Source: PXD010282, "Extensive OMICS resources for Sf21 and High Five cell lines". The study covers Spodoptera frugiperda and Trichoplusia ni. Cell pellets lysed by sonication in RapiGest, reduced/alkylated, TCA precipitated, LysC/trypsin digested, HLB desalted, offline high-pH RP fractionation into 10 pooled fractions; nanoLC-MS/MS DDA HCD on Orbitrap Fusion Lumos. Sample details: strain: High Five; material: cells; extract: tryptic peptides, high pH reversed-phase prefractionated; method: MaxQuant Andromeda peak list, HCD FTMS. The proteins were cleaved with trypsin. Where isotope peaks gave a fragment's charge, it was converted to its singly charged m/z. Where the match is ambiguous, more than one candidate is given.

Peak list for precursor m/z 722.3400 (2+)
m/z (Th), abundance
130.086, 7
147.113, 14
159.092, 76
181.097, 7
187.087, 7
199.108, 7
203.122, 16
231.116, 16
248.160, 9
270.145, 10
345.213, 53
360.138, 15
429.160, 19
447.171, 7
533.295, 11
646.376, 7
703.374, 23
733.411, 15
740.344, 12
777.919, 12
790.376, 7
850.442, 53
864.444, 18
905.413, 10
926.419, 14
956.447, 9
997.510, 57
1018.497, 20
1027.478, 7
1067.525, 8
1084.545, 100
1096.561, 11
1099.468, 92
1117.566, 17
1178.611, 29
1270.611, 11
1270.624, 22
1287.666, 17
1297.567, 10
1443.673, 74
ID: (ac)-MWSFFSRDPTK
How sure: near certain
Elemental formula: C67H94N16O18S; Monoisotopic mass: 1442.6653 Da; Share of listed intensity explained: 71%; Bond coverage: 8 of 10; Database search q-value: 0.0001; Neutral mass: 1442.665 Da; Residues the ladder does not order: S6-D8
Interpreted peaks: 147.11 -> y1 +K, 248.16 -> y2 +T, 345.21 -> y3 +P, 703.37 -> y6 +SRD, 850.44 -> y7 +F, 997.51 -> y8 +F, 1084.55 -> y9 +S, 1270.62 -> y10 +W, 360.14 -> b2 +(ac)-MW, 447.17 -> b3 +S, 1099.47 -> b8, 1297.57 -> b10 +PT, 130.09 -> y1-17, 1067.53 -> y9-17, 429.16 -> b3-18, 1443.67 -> precursor, 181.10 -> int PT-18, 199.11 -> int PT, 159.09 -> imm(W)